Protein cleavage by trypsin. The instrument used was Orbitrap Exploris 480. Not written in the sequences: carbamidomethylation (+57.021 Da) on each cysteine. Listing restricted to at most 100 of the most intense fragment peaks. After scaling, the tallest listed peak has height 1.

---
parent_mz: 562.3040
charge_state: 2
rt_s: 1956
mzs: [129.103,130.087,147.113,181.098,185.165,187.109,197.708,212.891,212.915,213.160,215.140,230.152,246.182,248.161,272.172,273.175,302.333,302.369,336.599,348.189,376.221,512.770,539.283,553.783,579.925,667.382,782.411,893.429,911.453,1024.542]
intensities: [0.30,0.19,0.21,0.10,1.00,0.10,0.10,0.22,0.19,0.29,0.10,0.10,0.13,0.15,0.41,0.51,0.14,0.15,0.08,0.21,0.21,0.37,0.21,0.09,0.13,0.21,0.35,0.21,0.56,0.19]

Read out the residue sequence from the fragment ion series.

Precursor record: m/z 562.3040 | charge 2+ | neutral mass 1122.593 Da.

The y ions, taken from the C-terminus, build up from water plus a proton (19.018):
y1 147.113: +128.095 = K
y2 248.161: +101.048 = T
y(n) 376.221: +128.060 = a gap that may be Q, or A + G (this step gives no order)
y(n) 539.283: +163.062 = Y
y(n) 667.382: +128.099 = K
y(n) 782.411: +115.029 = D
y(n) 911.453: +129.042 = E
y(n) 1024.542: +113.089 = L/I
From the last y ion to the whole peptide (MH+): 99.06 = V

Sequence with mass gaps: VLEDKY<gap 128.060>TK. Read L as L or I.

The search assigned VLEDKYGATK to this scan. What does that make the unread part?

GA weighs 128.059, for the gap of 128.060.
Total: 1122.592 Da calculated, 1122.593 Da from the precursor.

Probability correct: 99%
Peak assignments: {"129.103": "y1-H2O", "130.087": "y1-NH3", "147.113": "y1", "185.165": "a2", "213.160": "b2", "230.152": "y2-H2O", "248.161": "y2", "376.221": "y4", "512.770": "y9 2+", "539.283": "y5", "553.783": "p-NH3 2+", "667.382": "y6", "782.411": "y7", "893.429": "y8-H2O", "911.453": "y8", "1024.542": "y9"}